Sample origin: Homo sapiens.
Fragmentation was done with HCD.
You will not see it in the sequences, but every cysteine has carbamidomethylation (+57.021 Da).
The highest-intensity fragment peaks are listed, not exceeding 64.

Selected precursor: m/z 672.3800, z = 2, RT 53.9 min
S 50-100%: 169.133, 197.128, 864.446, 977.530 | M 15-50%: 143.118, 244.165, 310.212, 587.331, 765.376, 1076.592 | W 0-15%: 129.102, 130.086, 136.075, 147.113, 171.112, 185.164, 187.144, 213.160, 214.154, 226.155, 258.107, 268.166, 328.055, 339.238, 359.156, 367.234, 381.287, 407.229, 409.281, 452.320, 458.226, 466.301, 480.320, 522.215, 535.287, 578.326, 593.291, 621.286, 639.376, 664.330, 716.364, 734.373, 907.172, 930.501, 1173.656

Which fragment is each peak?
ion	m/z
y1+ +K	147.113
y2+ +P	244.165
y3+ +Y	407.229
y4+ +Q	535.287
y5+ +E	664.330
y6+ +T	765.376
y7+ +V	864.446
y8+ +I	977.530
y9+ +V	1076.592
y10+ +P	1173.656
y10++	587.331
b2+ +GI	171.112
b3+ +P	268.166
b4+ +V	367.234
b5+ +I	480.320
y1-H2O+	129.102
y1-NH3+	130.086
y2-H2O+	226.155
y10-H2O++	578.326
a2+	143.118
a4+	339.238
a5+	452.320
internal PV-CO	169.133
internal VI-CO	185.164
internal PV	197.128
internal VI	213.160
internal EQ	258.107
internal IPV	310.212
internal TEQ	359.156
internal PVIV	409.281
internal VTEQ	458.226
internal TEQY	522.215
Y immonium	136.075

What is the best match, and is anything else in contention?
1. GIPVIVTEQYPK (near certain)